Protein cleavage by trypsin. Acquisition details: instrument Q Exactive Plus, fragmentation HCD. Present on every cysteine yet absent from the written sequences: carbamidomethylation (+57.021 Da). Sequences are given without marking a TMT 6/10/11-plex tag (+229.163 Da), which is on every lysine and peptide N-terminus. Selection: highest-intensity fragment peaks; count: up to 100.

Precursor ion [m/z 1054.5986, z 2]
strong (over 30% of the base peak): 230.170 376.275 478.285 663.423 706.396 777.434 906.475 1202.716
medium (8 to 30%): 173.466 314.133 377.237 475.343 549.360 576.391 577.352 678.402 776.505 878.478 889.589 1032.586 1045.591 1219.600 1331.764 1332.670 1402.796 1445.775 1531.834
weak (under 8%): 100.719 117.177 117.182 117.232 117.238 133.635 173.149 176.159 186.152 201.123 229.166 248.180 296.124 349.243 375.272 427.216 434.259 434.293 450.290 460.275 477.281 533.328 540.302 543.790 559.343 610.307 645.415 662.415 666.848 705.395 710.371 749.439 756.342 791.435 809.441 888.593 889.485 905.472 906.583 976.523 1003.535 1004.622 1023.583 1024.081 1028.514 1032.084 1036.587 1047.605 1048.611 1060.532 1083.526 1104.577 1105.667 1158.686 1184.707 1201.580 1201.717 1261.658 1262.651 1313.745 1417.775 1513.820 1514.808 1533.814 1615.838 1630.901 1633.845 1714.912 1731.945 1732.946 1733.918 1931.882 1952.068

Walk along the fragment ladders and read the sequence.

The precursor ion at m/z 1054.5986 carries charge 2+, so its neutral mass is 2107.183 Da.

With water plus a proton (19.018) as the starting point, the y ladder from the C-terminus reads:
y1 376.275: +357.257 = K(+229.16)
y2 475.343: +99.068 = V
y3 576.391: +101.048 = T
y4 663.423: +87.032 = S
y5 776.505: +113.082 = L/I
y6 889.589: +113.084 = L/I
y7 1004.622: +115.033 = D
y8 1105.667: +101.045 = T
y9 1202.716: +97.049 = P
y10 1331.764: +129.048 = E
y11 1402.796: +71.032 = A
y12 1531.834: +129.038 = E
y13 1630.901: +99.067 = V
y14 1731.945: +101.044 = T
How far from the last y ion to MH+? 376.24 = F with the terminal +229.16

In the b series, reading runs from the N-terminus and begins at a proton (1.007):
b1 377.237: +376.230 = F with the terminal +229.16
b2 478.285: +101.048 = T
b3 577.352: +99.067 = V
b4 706.396: +129.044 = E
b5 777.434: +71.038 = A
b6 906.475: +129.041 = E
b7 1003.535: +97.060 = P
b8 1104.577: +101.042 = T
b9 1219.600: +115.023 = D
b11 1445.775: +226.175 = a gap consistent with L/I + L/I
b13 1633.845: +188.070 = a gap that may be G + M, or S + T (this step gives no order)
Gap from the last b ion to MH+ - H2O: 456.33 = a gap that may be K(+229.16) + V (this step gives no order)

Matched to FTVEAEPTDLISTVK, 2107.182 Da calc. The ladders do not distinguish L from I.

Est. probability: 0.99
Matched peaks:
int. TV: 201.123
cleaved tag: 230.170
int. PTD-H2O: 296.124
int. PTD: 314.133
a1: 349.243
y1: 376.275
b1: 377.237
int. PTDL: 427.216
a2: 450.290
b2-H2O: 460.275
y2: 475.343
b2: 478.285
int. PTDLI: 540.302
a3: 549.360
b3-H2O: 559.343
y3: 576.391
b3: 577.352
y4-H2O: 645.415
y4: 663.423
a4: 678.402
b4: 706.396
a5: 749.439
y5: 776.505
b5: 777.434
a6: 878.478
y6: 889.589
b6: 906.475
b7: 1003.535
y7: 1004.622
precursor-H2O++: 1045.591
b8: 1104.577
y8: 1105.667
y9-H2O: 1184.707
b9-H2O: 1201.580
y9: 1202.716
b9: 1219.600
y10-H2O: 1313.745
y10: 1331.764
y11: 1402.796
a11: 1417.775
b11: 1445.775
y12-H2O: 1513.820
y12: 1531.834
b13-H2O: 1615.838
y13: 1630.901
b13: 1633.845
b14-H2O: 1714.912
y14: 1731.945
y14 iso1: 1732.946